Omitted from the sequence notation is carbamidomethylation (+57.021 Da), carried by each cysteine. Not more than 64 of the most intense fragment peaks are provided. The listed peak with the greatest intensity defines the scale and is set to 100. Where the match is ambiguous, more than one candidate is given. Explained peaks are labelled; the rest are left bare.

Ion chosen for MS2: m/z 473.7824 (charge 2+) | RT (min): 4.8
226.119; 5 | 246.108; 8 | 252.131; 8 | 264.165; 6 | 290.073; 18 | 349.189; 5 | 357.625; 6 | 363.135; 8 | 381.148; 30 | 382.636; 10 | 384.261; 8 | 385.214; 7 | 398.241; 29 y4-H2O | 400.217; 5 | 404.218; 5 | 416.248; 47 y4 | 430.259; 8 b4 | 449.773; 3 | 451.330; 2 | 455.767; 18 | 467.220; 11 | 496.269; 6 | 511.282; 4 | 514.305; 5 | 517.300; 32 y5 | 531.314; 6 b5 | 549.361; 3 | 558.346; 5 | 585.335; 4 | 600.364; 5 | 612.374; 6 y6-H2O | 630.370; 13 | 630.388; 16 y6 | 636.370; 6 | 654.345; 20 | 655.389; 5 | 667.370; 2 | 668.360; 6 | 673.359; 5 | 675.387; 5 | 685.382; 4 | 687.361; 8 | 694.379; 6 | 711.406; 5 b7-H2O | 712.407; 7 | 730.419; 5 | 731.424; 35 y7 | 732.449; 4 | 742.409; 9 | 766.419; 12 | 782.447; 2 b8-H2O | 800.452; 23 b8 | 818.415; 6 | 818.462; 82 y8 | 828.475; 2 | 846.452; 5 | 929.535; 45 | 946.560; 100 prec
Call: KSTLTPTAK
Match confidence: high
Molecular formula: C41H75N11O14
Calculated monoisotopic mass: 945.5495 Da
Error: +0.8 ppm
Bond coverage: 6 of 8
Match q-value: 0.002
Observed mass: 945.550 Da
Termini: one end was not made by the enzyme
Stretches of unproven order: P6-A8

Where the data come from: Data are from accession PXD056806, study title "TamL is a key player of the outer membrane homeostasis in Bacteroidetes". The sample derives from Flavobacterium johnsoniae. The study asks what the TamA-like lipoprotein TamL does in the Bacteroidota Flavobacterium johnsoniae, using an IPTG-controlled TamL depletion strain. Cells were grown with IPTG (TamL expressed) or without it (TamL depleted), and outer membrane fractions and outer membrane vesicles were compared by label-free proteomics, with lipidomics and pull-downs as further analyses. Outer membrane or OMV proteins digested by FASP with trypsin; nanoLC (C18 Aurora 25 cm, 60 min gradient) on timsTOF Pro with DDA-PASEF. The sample: medium: CYE medium. Digestion was done with trypsin. The instrument was timsTOF Pro.